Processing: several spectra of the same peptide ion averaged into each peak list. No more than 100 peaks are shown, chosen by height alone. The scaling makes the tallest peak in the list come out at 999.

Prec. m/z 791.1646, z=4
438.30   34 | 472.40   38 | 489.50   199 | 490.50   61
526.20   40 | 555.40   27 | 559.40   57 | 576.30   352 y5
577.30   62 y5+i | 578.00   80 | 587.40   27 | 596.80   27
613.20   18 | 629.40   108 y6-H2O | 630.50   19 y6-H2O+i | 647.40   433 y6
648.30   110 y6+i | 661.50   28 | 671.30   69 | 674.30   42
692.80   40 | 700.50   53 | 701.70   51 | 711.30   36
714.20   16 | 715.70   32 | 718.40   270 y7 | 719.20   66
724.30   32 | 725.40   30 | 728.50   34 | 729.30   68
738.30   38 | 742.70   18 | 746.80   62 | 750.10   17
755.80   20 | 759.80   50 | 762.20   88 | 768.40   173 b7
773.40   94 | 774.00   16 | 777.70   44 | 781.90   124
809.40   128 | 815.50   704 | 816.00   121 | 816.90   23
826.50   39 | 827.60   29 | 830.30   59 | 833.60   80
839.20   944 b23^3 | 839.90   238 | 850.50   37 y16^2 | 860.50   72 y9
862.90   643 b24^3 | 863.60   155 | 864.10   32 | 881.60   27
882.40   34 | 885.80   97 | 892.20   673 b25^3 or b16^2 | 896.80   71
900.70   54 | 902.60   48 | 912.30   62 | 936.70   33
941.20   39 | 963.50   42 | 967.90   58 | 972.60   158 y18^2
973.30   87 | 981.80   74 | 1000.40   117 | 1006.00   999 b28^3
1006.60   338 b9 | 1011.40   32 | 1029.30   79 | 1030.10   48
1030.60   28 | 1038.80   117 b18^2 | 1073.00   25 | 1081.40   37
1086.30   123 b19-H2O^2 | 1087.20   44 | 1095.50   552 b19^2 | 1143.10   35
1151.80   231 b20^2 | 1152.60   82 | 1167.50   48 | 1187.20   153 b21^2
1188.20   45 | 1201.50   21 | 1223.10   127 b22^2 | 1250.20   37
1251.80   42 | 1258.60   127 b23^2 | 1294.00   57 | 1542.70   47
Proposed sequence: EVLSPELHTLVEDAHIYELLAAAASDQVK
Assignment confidence: 99%
Modifications: none
Molecular formula: C141H225N35O47
Calculated mass: 3160.6292 Da
Matched intensity: 58%
Bonds covered: 12 of 28
Protein: RNA polymerase II-associated protein rba50 (rba50, O43088)

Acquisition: Sample: Schizosaccharomyces pombe. Precursors were fragmented using CID. Fragments were measured at unit resolution, so match them within 0.5 m/z.